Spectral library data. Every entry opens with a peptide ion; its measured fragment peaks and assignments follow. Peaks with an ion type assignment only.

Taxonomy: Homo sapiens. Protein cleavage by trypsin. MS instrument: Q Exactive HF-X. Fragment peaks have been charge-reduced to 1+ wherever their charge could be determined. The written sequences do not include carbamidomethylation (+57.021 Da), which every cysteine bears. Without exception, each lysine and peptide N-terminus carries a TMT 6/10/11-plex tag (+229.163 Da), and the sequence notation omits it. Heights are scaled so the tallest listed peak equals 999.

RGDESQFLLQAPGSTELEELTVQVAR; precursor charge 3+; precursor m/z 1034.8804
101.071 : 107 (Imm-Q)
120.081 : 186 (Imm-F)
155.082 : 102 (PG internal)
175.119 : 145 (y1)
215.140 : 30 (LT internal)
224.104 : 34 (PGS-H2O internal)
230.171 : 168 (tag ion)
231.098 : 26 (TE internal)
242.114 : 75 (PGS internal)
242.151 : 72 (LQ internal)
243.135 : 29 (EL internal)
246.157 : 51 (y2)
343.162 : 25 (PGST internal)
345.225 : 44 (y3)
386.273 : 32 (b1)
472.205 : 64 (PGSTE internal)
473.284 : 75 (y4)
558.322 : 152 (b3)
572.353 : 62 (y5)
585.289 : 27 (PGSTEL internal)
673.402 : 120 (y6)
687.364 : 68 (b4)
774.397 : 36 (b5)
786.486 : 151 (y7)
874.460 : 131 (a6)
885.429 : 40 (b6-NH3)
902.456 : 453 (b6)
915.529 : 173 (y8)
1021.530 : 371 (b17-NH3^2)
1032.499 : 61 (b7-NH3)
1044.572 : 187 (y9)
1049.525 : 967 (b7)
1134.614 : 269 (a8)
1145.587 : 55 (b8-NH3)
1157.657 : 174 (y10)
1162.609 : 999 (b8)
1247.700 : 141 (a9)
1275.694 : 575 (b9)
1286.698 : 84 (y11)
1375.758 : 186 (a10)
1386.733 : 26 (b10-NH3)
1387.745 : 82 (y12)
1403.753 : 567 (b10)
1446.795 : 157 (a11)
1457.766 : 35 (b11-NH3)
1474.788 : 241 (b11)
1531.801 : 89 (y14)
1610.841 : 55 (b13-H2O)
1628.853 : 459 (b13)
1699.891 : 83 (y16)
Reliability: 99%

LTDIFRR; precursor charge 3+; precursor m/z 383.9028
112.087 : 147 (Imm-R-NH3)
120.081 : 278 (Imm-F)
157.109 : 32 (y1-H2O)
158.093 : 51 (y1-NH3)
175.119 : 492 (y1)
230.171 : 287 (tag ion)
239.648 : 67 (y3^2)
304.178 : 34 (FR internal)
314.194 : 107 (y2-NH3)
315.260 : 108 (a1)
343.255 : 211 (b1)
426.292 : 70 (b2-H2O)
444.303 : 141 (b2)
461.263 : 430 (y3-NH3)
478.290 : 68 (y3)
541.319 : 33 (b3-H2O)
559.330 : 746 (b3)
574.347 : 142 (y4-NH3)
591.374 : 999 (y4)
672.415 : 39 (b4)
689.375 : 67 (y5-NH3)
706.401 : 42 (y5)
790.422 : 73 (y6-NH3)
807.449 : 123 (y6)
1149.696 : 309 (parent)
Reliability: 98%